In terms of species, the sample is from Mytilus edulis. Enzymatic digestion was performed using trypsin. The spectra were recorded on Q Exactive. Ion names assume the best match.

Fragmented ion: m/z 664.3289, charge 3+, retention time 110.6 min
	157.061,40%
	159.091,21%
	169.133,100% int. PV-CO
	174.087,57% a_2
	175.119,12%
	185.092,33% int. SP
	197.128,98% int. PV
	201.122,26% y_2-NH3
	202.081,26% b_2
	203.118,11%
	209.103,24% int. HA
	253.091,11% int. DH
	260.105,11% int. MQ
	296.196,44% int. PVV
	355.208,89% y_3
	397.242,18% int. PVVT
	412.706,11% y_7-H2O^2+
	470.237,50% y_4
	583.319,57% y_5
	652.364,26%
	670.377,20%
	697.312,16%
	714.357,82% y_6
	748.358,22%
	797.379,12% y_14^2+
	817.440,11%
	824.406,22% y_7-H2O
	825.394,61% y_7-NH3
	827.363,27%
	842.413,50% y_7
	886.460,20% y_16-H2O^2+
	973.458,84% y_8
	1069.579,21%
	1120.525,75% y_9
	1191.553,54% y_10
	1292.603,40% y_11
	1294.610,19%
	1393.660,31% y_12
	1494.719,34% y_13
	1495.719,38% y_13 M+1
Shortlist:
1. NSPVVTTTAFMQMLDHAK [firm]
Modified residues: none
Formula: C86H139N23O27S2
Error: -0.2 ppm
Matched intensity: 84%
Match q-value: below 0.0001
From protein: Guanylate cyclase (MEDL_20073, A0A8S3RGD5)